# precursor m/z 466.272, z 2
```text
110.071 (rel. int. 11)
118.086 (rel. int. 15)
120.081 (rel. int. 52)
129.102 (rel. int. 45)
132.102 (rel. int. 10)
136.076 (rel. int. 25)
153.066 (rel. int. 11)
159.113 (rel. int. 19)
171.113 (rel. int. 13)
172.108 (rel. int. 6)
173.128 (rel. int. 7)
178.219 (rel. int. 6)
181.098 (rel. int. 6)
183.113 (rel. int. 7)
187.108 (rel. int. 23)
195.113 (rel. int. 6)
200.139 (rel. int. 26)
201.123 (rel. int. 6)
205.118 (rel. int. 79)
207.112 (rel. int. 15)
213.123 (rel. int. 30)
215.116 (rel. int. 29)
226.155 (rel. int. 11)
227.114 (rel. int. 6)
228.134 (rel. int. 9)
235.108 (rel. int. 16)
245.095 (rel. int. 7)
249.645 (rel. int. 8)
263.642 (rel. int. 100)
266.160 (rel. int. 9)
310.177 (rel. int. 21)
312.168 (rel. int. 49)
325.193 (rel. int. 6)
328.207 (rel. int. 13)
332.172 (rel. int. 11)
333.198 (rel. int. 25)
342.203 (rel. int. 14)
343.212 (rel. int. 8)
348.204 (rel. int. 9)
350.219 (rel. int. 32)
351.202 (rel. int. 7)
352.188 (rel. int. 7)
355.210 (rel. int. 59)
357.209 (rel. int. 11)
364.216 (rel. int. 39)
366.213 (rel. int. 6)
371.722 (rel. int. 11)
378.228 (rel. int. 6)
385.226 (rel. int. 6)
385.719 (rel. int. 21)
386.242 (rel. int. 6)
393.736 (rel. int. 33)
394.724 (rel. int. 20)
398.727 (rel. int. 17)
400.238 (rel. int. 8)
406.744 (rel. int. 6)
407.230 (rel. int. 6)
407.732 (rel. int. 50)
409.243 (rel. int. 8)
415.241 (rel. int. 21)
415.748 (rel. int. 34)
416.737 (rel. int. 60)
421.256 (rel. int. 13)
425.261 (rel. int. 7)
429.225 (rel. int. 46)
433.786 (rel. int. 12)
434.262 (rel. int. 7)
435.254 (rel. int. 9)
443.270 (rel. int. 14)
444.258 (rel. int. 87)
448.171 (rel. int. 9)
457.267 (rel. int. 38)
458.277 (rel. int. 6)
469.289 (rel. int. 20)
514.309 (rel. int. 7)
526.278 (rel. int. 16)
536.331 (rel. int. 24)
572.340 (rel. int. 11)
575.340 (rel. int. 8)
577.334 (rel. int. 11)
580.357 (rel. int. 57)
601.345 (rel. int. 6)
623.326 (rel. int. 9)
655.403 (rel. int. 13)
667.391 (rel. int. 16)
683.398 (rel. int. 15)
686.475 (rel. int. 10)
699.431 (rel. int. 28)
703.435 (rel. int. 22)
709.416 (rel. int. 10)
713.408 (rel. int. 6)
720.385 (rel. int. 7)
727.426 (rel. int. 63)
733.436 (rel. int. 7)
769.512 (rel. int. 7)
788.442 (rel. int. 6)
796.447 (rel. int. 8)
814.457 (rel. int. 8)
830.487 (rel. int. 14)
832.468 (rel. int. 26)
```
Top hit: TPRPKFSV
Match probability: 99%
Could also be: n/a
Mods: none; Source protein: Large ribosomal subunit protein uL1 (RPL10A, P62906); Order taken from the database: P4-K5
Interpreted peaks:
205.118: y2
727.426: b6
355.210: b3
580.357: b5
120.081: immonium F
407.732: b7++
364.216: b6++
457.267: parent-H2O++
415.748: y7++
699.431: a6
187.108: y2-H2O
398.727: b7-H2O++
118.086: y1
830.487: y7
171.113: a2
577.334: y5
709.416: b6-H2O
814.457: b7
796.447: b7-H2O
733.436: y6
352.188: y3
713.408: PRPKFS internal
406.744: y7-H2O++
181.098: b2-H2O
407.230: y7-NH3++

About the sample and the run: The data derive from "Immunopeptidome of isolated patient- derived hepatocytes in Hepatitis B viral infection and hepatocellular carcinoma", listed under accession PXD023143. The sample was obtained from Homo sapiens. Sample details: extract: HLA-I bound peptides (immunoprecipitation). Undigested sample; no protease applied. Instrument: Orbitrap Fusion Lumos; fragmentation: HCD.